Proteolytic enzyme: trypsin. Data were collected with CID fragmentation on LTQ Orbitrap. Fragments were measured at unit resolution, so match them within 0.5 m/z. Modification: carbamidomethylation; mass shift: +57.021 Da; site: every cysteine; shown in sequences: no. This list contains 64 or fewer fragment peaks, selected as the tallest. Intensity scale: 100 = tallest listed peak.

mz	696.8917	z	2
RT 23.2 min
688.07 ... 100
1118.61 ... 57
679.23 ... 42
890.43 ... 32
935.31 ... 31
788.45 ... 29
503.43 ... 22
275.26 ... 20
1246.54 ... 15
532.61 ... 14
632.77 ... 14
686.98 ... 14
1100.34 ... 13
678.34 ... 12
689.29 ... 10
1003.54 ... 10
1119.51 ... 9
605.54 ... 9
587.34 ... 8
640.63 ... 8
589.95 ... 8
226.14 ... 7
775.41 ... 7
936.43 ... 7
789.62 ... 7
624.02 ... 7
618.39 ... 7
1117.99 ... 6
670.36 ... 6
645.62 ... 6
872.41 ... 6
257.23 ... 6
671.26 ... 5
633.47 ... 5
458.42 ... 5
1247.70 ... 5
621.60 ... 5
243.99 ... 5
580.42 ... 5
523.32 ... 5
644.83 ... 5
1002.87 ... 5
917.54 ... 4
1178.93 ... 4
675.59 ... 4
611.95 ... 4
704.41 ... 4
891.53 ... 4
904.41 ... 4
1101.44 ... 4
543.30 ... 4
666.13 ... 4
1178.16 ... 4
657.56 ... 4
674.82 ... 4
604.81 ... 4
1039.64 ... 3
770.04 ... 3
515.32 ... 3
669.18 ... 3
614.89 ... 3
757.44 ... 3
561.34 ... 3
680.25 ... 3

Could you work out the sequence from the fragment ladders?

For precursor m/z 696.8917 and charge 2+: neutral mass 1391.769 Da.

y ladder, starting at 19.018 for water plus a proton, read from the C-terminus:
y2 275.26: +256.24 = possibly K/Q + K/Q
y4 503.43: +228.17 = a gap consistent with D + L/I, or E + V, or M + P, or N + N
y5 618.39: +114.96 = D
y7 788.45: +170.06 = a gap consistent with A + V, or G + L/I
y8 935.31: +146.86 = F
Difference between MH+ and the last y ion: 457.47 = residues left unassigned

The b series goes from the N-terminus, and its starting value is a proton (1.007):
b 458.42: +457.41 = residues left unassigned
b 605.54: +147.12 = F
b 704.41: +98.87 = V
b 775.41: +71.00 = A
b 890.43: +115.02 = D
b 1003.54: +113.11 = L/I
b 1118.61: +115.07 = D
b 1246.54: +127.93 = K/Q
Subtracting water and the last b ion from MH+: 128.23 = K/Q

So far the sequence reads <457.41>FVADLD(K/Q)(K/Q), with masses in place of the unread parts. Leu and Ile weigh the same, so both are written L.

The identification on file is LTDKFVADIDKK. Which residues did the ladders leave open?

The gap of 457.41 is LTDK, calculated 457.254.
Calculated mass 1391.766 Da; observed 1391.769 Da.

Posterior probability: 99%
Fragment ions: {"y2-H2O": 257.23, "y2": 275.26, "b4": 458.42, "y4": 503.43, "y9^2": 532.61, "b5-H2O": 587.34, "y10^2": 589.95, "b5": 605.54, "y5": 618.39, "precursor-H2O^2": 688.07, "b6": 704.41, "b7-H2O": 757.44, "b7": 775.41, "y7": 788.45, "y7 M+1": 789.62, "b8-H2O": 872.41, "b8": 890.43, "b8 M+1": 891.53, "y8-H2O": 917.54, "y8": 935.31, "y8 M+1": 936.43, "b9": 1003.54, "b10": 1118.61, "b10 M+1": 1119.51, "b11": 1246.54, "b11 M+1": 1247.70}